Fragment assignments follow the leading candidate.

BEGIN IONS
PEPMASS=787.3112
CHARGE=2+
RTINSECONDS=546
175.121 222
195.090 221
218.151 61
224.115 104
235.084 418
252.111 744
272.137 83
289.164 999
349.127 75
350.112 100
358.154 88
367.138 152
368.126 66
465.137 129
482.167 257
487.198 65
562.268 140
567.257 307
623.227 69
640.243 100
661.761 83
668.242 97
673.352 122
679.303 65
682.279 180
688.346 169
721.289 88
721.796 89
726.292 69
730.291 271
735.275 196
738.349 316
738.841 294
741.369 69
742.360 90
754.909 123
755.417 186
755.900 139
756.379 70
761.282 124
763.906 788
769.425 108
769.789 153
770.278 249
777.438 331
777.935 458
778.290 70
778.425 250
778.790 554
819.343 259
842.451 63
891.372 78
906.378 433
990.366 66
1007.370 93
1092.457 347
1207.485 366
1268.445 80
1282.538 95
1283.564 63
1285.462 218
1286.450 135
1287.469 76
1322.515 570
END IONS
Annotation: 175.12 is y1, 224.12 is a2, 235.08 is b2-NH3, 252.11 is b2, 272.14 is y2-NH3, 289.16 is y2, 349.13 is b3-H2O, 350.11 is b3-NH3, 367.14 is b3, 465.14 is b4-NH3, 482.17 is b4, 567.26 is y4, 661.76 is y10++, 668.24 is b5, 682.28 is y5, 721.29 is y11-H2O++, 721.80 is y11-H2O++ 13C, 730.29 is y11++, 819.34 is y6, 906.38 is y7, 1007.37 is b8, 1092.46 is y8, 1207.49 is y9, 1268.45 is b10-NH3, 1285.46 is b10, 1322.52 is y10
Best hit: NHDDWSHDYDNR, 99%
Modified residues: none
Elemental formula: C65H84N22O25
Share of listed intensity explained: 51%
Cleavages seen: 10 of 11
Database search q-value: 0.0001
Protein's organism: Homo sapiens
Neutral mass: 1572.608 Da
Residues the ladder does not order: Y9-D10

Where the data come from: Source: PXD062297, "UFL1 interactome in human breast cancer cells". The sample was sourced from Homo sapiens. Sample details: strain: MDA-MB-231; material: cells; genotype: stable expression of Flag-UFL1; treatment: MG132; anti-Flag pull-down of Flag-UFL1; time: 6 h MG132; extract: anti-Flag immunoprecipitate, in-gel tryptic digest. Peptides were produced with trypsin as the protease. The instrument in this experiment was Q Exactive; ions were fragmented by HCD.